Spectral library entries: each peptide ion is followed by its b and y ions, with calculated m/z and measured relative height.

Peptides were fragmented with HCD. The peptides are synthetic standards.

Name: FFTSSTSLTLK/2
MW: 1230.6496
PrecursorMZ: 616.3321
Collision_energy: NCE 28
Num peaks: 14
147.113 6 y1
260.197 5 y2
295.144 34 b2
361.245 7 y3
396.192 8 b3
469.264 2 y9 2+
474.329 2 y4
542.798 2 y10 2+
561.361 4 y5
662.408 10 y6
749.440 23 y7
836.472 33 y8
937.520 100 y9
1084.589 9 y10

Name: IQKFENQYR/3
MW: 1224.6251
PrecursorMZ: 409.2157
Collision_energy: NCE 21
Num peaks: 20
175.119 3 y1
233.624 1 y3 2+
242.150 10 b2
290.646 1 y4 2+
323.682 1 b5 2+
338.182 14 y2
370.245 1 b3
380.703 2 b6 2+
428.701 2 y6 2+
444.732 1 b7 2+
466.241 11 y3
492.749 86 y7 2+
517.313 1 b4
526.264 1 b8 2+
556.778 100 y8 2+
580.284 11 y4
646.356 3 b5
709.326 5 y5
760.399 1 b6
856.395 17 y6

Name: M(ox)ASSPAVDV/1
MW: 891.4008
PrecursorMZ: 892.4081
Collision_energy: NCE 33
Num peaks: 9
219.080 88 b2
233.113 14 y2
306.112 13 b3
332.182 13 y3
393.144 20 b4
500.271 100 y5
561.234 14 b6
587.304 9 y6
660.302 5 b7

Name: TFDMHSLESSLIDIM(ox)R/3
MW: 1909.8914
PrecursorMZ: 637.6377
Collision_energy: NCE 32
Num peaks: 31
175.119 12 y1
249.123 12 b2
322.154 9 y2
332.178 9 y5 2+
360.145 2 b6 2+
364.150 5 b3
388.720 1 y6 2+
416.687 1 b7 2+
435.238 34 y3
481.208 6 b8 2+
524.724 2 b9 2+
550.265 100 y4
568.240 2 b10 2+
632.250 10 b5
663.349 87 y5
708.861 4 y12 2+
719.282 10 b6
774.381 1 y13 2+
776.433 15 y6
831.895 6 y14 2+
832.366 15 b7
863.466 8 y7
905.429 2 y15 2+
950.498 9 y8
961.408 20 b8
1048.440 6 b9
1079.540 2 y9
1135.472 11 b10
1192.624 2 y10
1248.557 5 b11
1279.656 2 y11

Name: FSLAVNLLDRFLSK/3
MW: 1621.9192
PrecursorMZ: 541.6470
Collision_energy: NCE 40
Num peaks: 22
147.113 50 y1
234.145 99 y2
235.108 82 b2
347.229 13 y3
348.192 8 b3
419.229 4 b4
439.758 7 y7 2+
494.297 12 y4
496.300 16 y8 2+
553.322 42 y9 2+
602.856 43 y10 2+
638.375 48 y11 2+
650.398 47 y5
694.917 19 y12 2+
738.433 18 y13 2+
765.425 54 y6
878.509 94 y7
991.594 54 y8
1105.636 100 y9
1129.636 10 b10
1204.705 25 y10
1275.742 18 y11

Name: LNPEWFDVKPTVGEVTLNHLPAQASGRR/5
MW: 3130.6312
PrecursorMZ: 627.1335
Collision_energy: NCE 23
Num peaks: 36
175.119 3 y1
228.134 100 b2
364.872 1 y10 3+
402.887 1 y11 3+
421.733 8 y8 2+
440.581 2 y12 3+
454.230 2 b4
474.264 3 y13 3+
478.275 5 y9 2+
507.287 4 y14 3+
546.805 5 y10 2+
550.301 2 y15 3+
569.308 9 y16 3+
602.331 3 y17 3+
603.826 14 y11 2+
636.013 2 y18 3+
660.368 9 y12 2+
668.364 65 y19 3+
710.892 17 y13 2+
711.063 6 y20 3+
726.372 2 b19 3+
744.085 12 y21 3+
760.426 9 y14 2+
782.428 11 y22 3+
806.904 2 b14 2+
824.948 5 y15 2+
831.450 14 y23 3+
842.459 1 y8
853.458 23 y16 2+
856.438 1 b15 2+
893.477 33 y24 3+
902.992 6 y17 2+
936.491 5 y25 3+
953.516 2 y18 2+
1002.043 17 y19 2+
1115.624 1 y21 2+

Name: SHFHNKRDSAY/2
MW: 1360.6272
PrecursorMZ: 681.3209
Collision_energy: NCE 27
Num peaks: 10
225.098 100 b2
372.167 59 b3
509.226 18 b4
511.749 25 b8 2+
569.275 68 y9 2+
590.784 61 b10 2+
611.278 22 y5
853.416 43 y7
990.475 100 y8
1137.544 87 y9

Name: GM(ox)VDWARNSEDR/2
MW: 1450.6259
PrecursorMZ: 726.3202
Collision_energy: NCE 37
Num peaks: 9
175.119 79 y1
205.064 13 b2
290.146 50 y2
416.692 6 b7 2+
506.221 7 y4
517.244 100 y8 2+
574.758 7 y9 2+
620.263 19 y5
624.292 13 y10 2+

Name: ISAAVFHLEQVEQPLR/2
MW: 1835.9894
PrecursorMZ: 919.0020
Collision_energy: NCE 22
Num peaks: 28
175.119 10 y1
343.198 9 b4
385.256 68 y3
442.266 29 b5
513.314 52 y4
589.334 21 b6
624.838 24 y10 2+
642.357 36 y5
698.373 62 y11 2+
726.393 46 b7
741.425 13 y6
747.907 26 y12 2+
783.425 12 y13 2+
818.944 30 y14 2+
839.477 52 b8
862.460 33 y15 2+
869.484 25 y7
968.520 30 b9
998.527 72 y8
1096.579 13 b10
1111.611 69 y9
1195.647 28 b11
1248.670 92 y10
1324.690 45 b12
1395.738 100 y11
1452.748 70 b13
1494.806 10 y12
1662.885 22 b15

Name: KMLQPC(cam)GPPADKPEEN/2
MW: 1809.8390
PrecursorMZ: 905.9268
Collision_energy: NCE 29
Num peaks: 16
262.103 14 y2
488.199 95 y4
501.285 48 b4
616.294 27 y5
655.788 43 y12 2+
731.321 15 y6
758.369 18 b6
775.379 17 b14 2+
815.390 16 b7
839.900 39 b15 2+
996.463 33 y9
1053.485 23 y10
1080.533 17 b10
1195.560 34 b11
1310.568 100 y12
1323.655 47 b12